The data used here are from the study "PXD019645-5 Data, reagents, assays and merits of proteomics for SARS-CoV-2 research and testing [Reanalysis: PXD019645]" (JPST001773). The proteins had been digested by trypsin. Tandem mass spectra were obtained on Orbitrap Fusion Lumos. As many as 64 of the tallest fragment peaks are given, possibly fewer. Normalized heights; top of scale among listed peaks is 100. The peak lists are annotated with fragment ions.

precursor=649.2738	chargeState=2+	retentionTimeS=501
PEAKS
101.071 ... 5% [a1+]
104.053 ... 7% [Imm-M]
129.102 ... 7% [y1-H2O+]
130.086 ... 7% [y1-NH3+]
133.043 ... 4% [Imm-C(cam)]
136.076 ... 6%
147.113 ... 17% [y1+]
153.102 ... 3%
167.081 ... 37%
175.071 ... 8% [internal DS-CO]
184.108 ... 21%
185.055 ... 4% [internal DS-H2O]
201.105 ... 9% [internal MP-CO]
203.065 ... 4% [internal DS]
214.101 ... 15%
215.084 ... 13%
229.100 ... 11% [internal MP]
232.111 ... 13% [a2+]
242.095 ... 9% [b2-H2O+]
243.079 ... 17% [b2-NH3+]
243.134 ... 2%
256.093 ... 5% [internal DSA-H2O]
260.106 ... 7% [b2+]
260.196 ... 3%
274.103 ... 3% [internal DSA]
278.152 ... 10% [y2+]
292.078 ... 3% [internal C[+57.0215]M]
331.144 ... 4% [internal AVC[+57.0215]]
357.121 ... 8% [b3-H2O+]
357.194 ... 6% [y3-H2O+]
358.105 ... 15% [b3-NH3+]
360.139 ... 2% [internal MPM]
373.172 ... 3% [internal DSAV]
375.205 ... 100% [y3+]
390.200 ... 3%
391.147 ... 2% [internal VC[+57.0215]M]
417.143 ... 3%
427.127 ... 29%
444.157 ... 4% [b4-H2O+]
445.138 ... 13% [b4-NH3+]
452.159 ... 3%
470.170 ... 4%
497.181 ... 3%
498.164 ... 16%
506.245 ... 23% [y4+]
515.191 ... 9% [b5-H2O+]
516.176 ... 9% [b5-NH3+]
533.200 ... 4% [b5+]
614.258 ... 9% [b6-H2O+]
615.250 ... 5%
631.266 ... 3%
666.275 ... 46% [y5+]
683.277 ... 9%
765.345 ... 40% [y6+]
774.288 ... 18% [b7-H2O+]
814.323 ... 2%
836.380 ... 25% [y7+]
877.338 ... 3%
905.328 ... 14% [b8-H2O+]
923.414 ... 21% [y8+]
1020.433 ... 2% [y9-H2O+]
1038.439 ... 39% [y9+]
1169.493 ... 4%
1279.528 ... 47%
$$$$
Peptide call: QMDSAVC[+57.0215]MPMK
Match probability: 0.99
Also possible: none
Modifications: carbamidomethylation on C7 | Elemental formula: C51H88N14O17S4 | Explained intensity: 71% | Neutral mass: 1296.533 Da